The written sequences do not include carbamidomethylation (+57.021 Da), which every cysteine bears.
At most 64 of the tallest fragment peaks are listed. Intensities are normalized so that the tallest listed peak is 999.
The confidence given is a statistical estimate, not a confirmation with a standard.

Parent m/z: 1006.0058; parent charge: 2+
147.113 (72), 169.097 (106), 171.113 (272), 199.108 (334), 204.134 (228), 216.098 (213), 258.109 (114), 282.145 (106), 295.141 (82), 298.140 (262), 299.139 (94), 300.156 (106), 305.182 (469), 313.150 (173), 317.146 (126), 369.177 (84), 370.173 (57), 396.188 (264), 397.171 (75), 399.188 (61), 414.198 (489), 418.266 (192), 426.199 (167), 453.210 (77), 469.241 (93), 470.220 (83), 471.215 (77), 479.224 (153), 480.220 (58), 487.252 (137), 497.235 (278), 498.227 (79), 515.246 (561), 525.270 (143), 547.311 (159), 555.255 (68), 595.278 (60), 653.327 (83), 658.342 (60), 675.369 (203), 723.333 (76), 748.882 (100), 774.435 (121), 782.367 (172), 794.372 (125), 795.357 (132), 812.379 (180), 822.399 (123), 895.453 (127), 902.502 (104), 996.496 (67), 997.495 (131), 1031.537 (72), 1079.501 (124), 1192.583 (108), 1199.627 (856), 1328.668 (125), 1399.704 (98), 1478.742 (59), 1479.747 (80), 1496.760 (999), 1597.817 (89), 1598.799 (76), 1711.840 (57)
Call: TPTNTPAEPAEQVQEITGK
ID confidence: almost certain
Calculated mass: 2009.9906 Da
Precursor mass error: +3.2 ppm
Intensity explained: 84%
Bond coverage: 16 of 18
Protein match: Nucleolar protein 16 (CELE_F49E2.5, A0A4V0IKJ7)
Precursor neutral mass: 2009.997 Da
Annotation: 1496.76 y14 | 1199.63 y11 | 515.25 b5 | 414.20 b4 | 305.18 y3 | 199.11 b2 | 497.24 b5-H2O | 171.11 a2 | 396.19 b4-H2O | 298.14 int. PAE | 204.13 y2 | 216.10 int. TN | 675.37 y6 | 418.27 y4 | 812.38 b8 | 313.15 int. PTN | 426.20 int. PAEQ | 547.31 y5 | 525.27 int. PAEQV | 487.25 a5 | 795.36 b8-NH3 | 997.50 precursor-NH3^2+ | 317.15 int. TNT | 794.37 b8-H2O | 1328.67 y12 | 774.44 y7 | 258.11 int. EQ | 282.15 b3-H2O | 300.16 b3 | 169.10 int. PA | 902.50 y8 | 748.88 y14^2+ | 1399.70 y13 | 1597.82 y15 | 369.18 int. AEPA | 653.33 int. PAEQVQ | 295.14 int. PTN-H2O | 1479.75 y14-NH3 | 397.17 b4-NH3 | 147.11 y1 | 1031.54 y9 | 399.19 int. TPAE | 595.28 b6-NH3 | 658.34 y6-NH3 | 1478.74 y14-H2O | 1711.84 y16

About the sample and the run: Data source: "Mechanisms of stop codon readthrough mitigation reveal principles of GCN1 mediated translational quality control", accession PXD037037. Species in the dataset: Caenorhabditis elegans and Homo sapiens. enzyme=trypsin. Precursors were fragmented using HCD; instrument: Q Exactive HF.